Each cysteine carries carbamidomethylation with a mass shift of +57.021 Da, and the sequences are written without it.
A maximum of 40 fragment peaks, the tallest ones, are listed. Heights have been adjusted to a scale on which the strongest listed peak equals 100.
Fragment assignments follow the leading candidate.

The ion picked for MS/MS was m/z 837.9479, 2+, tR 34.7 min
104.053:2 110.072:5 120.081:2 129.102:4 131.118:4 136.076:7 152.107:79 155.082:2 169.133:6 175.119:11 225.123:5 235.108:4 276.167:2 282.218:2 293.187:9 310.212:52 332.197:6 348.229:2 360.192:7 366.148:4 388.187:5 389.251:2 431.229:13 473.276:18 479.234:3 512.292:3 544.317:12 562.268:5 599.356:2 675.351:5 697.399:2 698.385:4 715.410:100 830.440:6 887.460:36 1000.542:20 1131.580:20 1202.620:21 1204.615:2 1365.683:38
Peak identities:
- y1, 175.119
- y2, 276.167
- y3, 389.251
- y7, 715.410
- y8, 830.440
- y9, 887.460
- y10, 1000.542
- y11, 1131.580
- y12, 1202.620
- y13, 1365.683
- b2, 310.212
- b3, 473.276
- b4, 544.317
- b5, 675.351
- y7-H2O, 697.399
- y7-NH3, 698.385
- b2-NH3, 293.187
- a2, 282.218
- internal YA, 235.108
- internal K[Crotonyl]Y-CO, 332.197
- internal K[Crotonyl]Y, 360.192
- internal YAM, 366.148
- internal K[Crotonyl]YA, 431.229
- internal YAMI, 479.234
- internal K[Crotonyl]YAM, 562.268
- Imm-M, 104.053
- Imm-Y, 136.076
Matches:
1. IK[Crotonyl]YAMIGDPTGALTR | very strong
Elemental formula: C75H123N19O22S
Monoisotopic mass: 1673.8811 Da
Error: +0.1 ppm
Bond coverage: 10 of 14
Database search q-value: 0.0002
Protein: Alkyl hydroperoxide reductase C (ahpC, P0AE10)
Protein's organism: Escherichia coli
Neutral mass: 1673.881 Da

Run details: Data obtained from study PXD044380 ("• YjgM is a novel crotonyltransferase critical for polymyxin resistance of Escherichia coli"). Organism: Escherichia coli. Conditions of this sample: material: whole-cell protein; genotype: wild type; extract: crotonyl-lysine peptide enrichment. Peptides were generated by digestion with trypsin. Instrument = Q Exactive; fragmentation = HCD.